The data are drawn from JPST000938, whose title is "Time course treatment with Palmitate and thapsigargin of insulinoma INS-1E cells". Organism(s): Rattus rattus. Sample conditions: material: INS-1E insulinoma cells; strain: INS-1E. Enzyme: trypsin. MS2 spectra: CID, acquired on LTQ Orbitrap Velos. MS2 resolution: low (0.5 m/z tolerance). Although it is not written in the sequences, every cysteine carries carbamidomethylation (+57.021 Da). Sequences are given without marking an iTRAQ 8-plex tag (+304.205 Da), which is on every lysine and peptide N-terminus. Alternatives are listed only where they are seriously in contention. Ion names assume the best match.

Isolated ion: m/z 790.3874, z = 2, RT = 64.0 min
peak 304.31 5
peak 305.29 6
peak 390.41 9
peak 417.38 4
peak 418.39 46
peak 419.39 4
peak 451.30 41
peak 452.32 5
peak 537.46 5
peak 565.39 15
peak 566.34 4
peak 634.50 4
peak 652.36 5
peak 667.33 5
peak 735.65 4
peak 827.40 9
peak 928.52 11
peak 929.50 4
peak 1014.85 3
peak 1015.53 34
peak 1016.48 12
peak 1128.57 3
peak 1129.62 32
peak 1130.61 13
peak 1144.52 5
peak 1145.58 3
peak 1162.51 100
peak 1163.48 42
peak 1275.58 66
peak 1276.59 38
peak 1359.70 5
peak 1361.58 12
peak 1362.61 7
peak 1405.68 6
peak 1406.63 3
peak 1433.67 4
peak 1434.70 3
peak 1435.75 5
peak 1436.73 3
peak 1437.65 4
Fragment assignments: [(304.31, "y(2)"), (390.41, "a(1)"), (418.39, "b(1)"), (419.39, "b(1) M+1"), (451.30, "y(3)"), (452.32, "y(3) M+1"), (537.46, "a(2)"), (565.39, "b(2)"), (566.34, "y(4)"), (634.50, "b(3)-H2O"), (652.36, "b(3)"), (667.33, "y(5)"), (827.40, "y(6)"), (928.52, "y(7)"), (929.50, "y(7) M+1"), (1015.53, "y(8)"), (1016.48, "y(8) M+1"), (1129.62, "b(7)"), (1130.61, "b(7) M+1"), (1144.52, "y(9)-H2O"), (1162.51, "y(9)"), (1163.48, "y(9) M+1"), (1405.68, "b(9)"), (1406.63, "b(9) M+1")]
Putative IDs:
1. IFSTCTDFER (almost certain)
Elemental formula: C62[13C]7H106N17[15N]O22S
Calculated mass: 1578.7655 Da
Precursor error: -3.3 ppm
Cleavages seen: 9 of 9
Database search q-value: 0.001